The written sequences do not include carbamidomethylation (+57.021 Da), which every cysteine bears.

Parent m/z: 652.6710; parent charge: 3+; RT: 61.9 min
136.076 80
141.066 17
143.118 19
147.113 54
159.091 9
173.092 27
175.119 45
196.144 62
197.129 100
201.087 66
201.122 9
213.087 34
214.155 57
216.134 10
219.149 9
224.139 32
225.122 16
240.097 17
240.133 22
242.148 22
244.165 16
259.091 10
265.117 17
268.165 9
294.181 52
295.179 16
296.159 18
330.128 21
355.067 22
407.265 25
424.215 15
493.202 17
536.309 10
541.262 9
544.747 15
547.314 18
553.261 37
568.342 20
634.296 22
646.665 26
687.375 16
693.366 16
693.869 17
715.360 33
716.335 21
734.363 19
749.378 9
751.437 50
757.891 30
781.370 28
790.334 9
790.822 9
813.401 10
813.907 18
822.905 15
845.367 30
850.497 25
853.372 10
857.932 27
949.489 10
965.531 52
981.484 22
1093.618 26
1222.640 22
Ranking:
1) QLAEEYEKDVSKELFK, probability 0.99
Elemental formula: C88H138N20O30 | Calculated mass: 1954.9888 Da | Bond coverage: 11 of 15 | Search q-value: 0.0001 | Protein: EF-hand domain-containing protein (DPMN_034142, A0A9D4M6Z6) | Position in protein: 8-23 | Taxon: Dreissena polymorpha | Residues whose order the peaks leave open: Q1-L2, A3-E4, Y6-E7, S11-K12
Ion assignments:
136.076 → Imm-Y
201.087 → internal AE
214.155 → a2
147.113 → y1
965.531 → y8
294.181 → y2
751.437 → y6
553.261 → b5-H2O
224.139 → b2-H2O
845.367 → b7-H2O
757.891 → y12 2+
857.932 → y14 2+
173.092 → internal AE-CO
1093.618 → y9
646.665 → precursor-H2O 3+
407.265 → y3
850.497 → y7
242.148 → b2
716.335 → b6-H2O
330.128 → internal AEE
547.314 → y9 2+
296.159 → b3-NH3
813.907 → y13-NH3 2+
693.869 → y11 2+ M+1
295.179 → b3-H2O
225.122 → b2-NH3
693.366 → y11 2+
544.747 → b9-H2O 2+
822.905 → b14-H2O 2+
424.215 → b4-H2O
259.091 → internal EE
813.401 → y13-H2O 2+
536.309 → y4
216.134 → internal SK
749.378 → y12-NH3 2+

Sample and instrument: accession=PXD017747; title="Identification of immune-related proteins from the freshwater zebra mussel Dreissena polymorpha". The biological source of the sample is Dreissena polymorpha. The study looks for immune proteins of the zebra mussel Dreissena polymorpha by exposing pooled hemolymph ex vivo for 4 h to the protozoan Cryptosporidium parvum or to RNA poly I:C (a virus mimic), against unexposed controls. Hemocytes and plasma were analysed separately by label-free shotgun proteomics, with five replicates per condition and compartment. Digest: trypsin. Data were collected on Q Exactive HF.